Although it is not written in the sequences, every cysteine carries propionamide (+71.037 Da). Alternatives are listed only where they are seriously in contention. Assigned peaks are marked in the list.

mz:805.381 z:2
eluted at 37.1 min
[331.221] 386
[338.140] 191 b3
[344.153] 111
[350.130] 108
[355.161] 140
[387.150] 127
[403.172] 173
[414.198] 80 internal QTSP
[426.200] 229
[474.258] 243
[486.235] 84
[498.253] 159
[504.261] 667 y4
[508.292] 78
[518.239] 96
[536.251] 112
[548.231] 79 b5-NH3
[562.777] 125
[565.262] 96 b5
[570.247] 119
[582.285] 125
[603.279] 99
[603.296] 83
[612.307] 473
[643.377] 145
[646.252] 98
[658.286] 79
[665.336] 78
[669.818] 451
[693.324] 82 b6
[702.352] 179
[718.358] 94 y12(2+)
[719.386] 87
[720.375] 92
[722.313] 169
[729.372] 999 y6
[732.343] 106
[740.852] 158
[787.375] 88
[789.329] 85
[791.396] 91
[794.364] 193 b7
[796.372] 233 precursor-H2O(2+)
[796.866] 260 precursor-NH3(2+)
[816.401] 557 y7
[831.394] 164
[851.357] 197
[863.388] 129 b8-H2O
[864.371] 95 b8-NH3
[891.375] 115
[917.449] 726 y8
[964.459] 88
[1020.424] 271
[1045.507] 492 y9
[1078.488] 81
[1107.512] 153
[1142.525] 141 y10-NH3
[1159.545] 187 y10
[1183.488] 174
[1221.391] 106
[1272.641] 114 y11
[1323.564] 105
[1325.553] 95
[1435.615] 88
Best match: SSYLNQTSPQPTMR
Certainty: almost certain, 99%
Modified residues: none
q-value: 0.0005
Organism: Homo sapiens
Neutral mass: 1608.747 Da
Order not fixed by the main ion series: P9-Q10, P11-R14

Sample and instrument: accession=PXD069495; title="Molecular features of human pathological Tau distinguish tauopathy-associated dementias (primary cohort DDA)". Species of origin: Homo sapiens. Conditions of this sample: material: cerebral cortex; clinical group: Alzheimer disease; extract: sarkosyl-insoluble fraction. Protease used: trypsin. These spectra were measured on timsTOF Pro.